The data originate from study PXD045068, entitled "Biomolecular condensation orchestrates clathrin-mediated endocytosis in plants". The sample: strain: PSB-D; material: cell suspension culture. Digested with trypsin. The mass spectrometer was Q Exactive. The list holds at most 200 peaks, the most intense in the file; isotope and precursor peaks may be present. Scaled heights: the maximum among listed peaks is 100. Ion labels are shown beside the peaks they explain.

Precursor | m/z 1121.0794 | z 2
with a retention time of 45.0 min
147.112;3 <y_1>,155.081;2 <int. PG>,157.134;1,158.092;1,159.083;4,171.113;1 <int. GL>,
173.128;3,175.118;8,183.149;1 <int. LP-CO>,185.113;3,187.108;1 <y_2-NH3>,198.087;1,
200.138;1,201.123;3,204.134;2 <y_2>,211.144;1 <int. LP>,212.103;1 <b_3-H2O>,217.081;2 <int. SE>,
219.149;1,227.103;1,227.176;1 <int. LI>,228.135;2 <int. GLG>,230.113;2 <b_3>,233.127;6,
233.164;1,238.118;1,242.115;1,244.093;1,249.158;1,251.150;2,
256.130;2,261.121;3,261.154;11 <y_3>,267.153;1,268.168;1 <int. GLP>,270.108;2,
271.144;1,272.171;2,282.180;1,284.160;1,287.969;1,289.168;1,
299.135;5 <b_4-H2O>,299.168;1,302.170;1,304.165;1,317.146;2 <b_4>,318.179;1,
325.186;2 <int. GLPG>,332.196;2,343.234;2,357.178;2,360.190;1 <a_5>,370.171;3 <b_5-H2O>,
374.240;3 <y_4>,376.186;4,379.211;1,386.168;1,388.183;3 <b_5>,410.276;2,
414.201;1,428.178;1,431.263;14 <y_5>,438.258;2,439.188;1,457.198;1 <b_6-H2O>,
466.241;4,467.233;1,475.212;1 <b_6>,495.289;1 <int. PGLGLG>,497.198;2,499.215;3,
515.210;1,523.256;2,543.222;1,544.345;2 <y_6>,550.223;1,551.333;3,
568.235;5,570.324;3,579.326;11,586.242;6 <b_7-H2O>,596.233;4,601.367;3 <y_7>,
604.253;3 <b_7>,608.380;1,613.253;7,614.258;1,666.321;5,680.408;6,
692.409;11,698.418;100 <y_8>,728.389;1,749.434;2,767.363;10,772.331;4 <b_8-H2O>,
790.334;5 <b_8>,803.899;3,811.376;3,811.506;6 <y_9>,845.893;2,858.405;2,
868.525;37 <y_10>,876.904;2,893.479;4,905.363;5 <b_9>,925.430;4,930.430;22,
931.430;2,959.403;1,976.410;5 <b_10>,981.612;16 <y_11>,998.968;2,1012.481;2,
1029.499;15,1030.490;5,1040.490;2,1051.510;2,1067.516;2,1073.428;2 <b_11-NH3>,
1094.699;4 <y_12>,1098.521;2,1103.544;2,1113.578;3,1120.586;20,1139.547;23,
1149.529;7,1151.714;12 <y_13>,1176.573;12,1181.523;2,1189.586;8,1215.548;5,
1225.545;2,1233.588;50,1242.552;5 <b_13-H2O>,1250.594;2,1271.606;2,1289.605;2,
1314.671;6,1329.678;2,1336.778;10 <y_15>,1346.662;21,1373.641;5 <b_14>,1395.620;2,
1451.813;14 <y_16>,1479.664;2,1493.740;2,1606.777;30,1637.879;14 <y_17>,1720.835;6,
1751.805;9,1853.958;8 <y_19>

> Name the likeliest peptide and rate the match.
  TGASASEWDANGLIGLPGLGLGGK (0.99)
Probably mixed in: TVQHLIGSGMDPGTENNPYLGFVYTSFQER, charge 3, m/z 1119.87; its peaks: y_1 at 175.118; b_2 at 201.123; b_4 at 466.241; b_5 at 579.326; y_5 at 666.321; b_6 at 692.409; b_7 at 749.434; y_6 at 767.363; b_9 at 893.479; y_7 at 930.430; y_8 at 1029.499; b_11 at 1139.547; y_9 at 1176.573; y_10 at 1233.588; y_14 at 1720.835; b_17 at 1751.805